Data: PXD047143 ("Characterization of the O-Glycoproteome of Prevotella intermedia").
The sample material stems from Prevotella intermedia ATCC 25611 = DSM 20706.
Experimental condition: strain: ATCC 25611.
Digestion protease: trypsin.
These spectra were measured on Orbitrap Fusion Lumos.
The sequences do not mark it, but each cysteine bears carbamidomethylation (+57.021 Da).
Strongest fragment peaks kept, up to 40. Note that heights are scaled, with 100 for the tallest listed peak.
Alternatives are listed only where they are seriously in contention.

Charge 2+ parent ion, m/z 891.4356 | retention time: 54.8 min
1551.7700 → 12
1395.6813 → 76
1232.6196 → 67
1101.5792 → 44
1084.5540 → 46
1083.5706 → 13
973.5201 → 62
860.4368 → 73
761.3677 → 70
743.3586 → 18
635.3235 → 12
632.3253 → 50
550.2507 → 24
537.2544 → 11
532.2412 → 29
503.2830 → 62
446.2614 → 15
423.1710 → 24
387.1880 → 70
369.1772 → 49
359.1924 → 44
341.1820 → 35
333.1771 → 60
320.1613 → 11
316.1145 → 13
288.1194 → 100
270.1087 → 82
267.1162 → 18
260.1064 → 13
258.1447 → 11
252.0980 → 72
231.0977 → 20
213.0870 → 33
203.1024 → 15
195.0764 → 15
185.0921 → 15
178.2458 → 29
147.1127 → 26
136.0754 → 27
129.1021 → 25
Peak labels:
- 129.1021: y1-H2O
- 136.0754: imm. Y
- 147.1127: y1
- 203.1024: a2
- 213.0870: b2-H2O
- 231.0977: b2
- 258.1447: y2-H2O
- 260.1064: int MQ
- 270.1087: b3-H2O
- 288.1194: b3
- 316.1145: int EEG
- 320.1613: int GVY
- 333.1771: y3
- 359.1924: a4
- 369.1772: b4-H2O
- 387.1880: b4
- 423.1710: int YMQ
- 446.2614: y4
- 503.2830: y5
- 532.2412: b5-H2O
- 550.2507: b5
- 632.3253: y6
- 743.3586: y7-H2O
- 761.3677: y7
- 860.4368: y8
- 973.5201: y9
- 1083.5706: y10-H2O
- 1084.5540: y10-NH3
- 1101.5792: y10
- 1232.6196: y11
- 1395.6813: y12
- 1551.7700: y14
Putative peptide: (+42.01)-STGVYMQLVEEGIGEK
How sure: 0.65
Neutral mass: 1780.857 Da